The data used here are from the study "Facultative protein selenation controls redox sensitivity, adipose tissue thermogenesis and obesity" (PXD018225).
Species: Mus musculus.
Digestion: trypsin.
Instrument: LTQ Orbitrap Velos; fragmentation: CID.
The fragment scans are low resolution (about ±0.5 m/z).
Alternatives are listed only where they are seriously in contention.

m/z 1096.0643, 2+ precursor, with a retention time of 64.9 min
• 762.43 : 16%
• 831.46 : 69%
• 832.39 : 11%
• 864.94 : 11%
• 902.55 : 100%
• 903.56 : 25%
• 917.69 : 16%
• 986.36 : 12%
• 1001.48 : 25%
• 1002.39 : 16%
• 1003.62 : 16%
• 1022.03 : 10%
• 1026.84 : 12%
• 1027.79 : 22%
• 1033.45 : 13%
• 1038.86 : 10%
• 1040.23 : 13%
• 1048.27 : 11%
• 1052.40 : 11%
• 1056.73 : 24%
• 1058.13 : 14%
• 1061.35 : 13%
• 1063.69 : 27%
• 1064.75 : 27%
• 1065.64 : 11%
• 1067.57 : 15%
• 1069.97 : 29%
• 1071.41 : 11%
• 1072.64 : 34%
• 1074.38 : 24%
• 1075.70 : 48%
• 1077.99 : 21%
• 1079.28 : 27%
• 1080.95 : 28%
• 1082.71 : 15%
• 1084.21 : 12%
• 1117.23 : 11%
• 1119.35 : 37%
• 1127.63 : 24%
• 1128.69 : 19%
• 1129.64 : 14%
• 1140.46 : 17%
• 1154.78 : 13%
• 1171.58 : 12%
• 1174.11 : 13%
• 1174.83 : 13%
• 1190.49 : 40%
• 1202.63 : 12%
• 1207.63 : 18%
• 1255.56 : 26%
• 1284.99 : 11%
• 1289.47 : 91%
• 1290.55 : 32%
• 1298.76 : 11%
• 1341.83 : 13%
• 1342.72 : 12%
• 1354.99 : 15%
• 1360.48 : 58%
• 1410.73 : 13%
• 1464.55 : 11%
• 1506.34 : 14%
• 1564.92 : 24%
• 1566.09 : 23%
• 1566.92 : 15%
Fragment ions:
mz,ion
831.46,y6
832.39,y6 isotope
902.55,y7
903.56,y7 isotope
1001.48,y8
1072.64,y9
1119.35,b10
1171.58,y10
1190.49,b11
1289.47,b12
1290.55,b12 isotope
1360.48,b13
Top candidate: [Acetyl]-SSNC[Nethylmaleimide]TSTTAVAVAPLSASK[TMT6plex]
Est. probability: 90%
PTMs: acetylation on the N-terminus, N-ethylmaleimide on C4 and a TMT 6/10/11-plex tag on K19
Chemical formula: C89[13C]4H156N23[15N]O34S
Mass error: +4.5 ppm
Matched intensity: 38%
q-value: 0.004
From protein: Phosphatidylinositol 5-phosphate 4-kinase type-2 beta (Pip4k2b, Q80XI4)
Observed mass: 2190.114 Da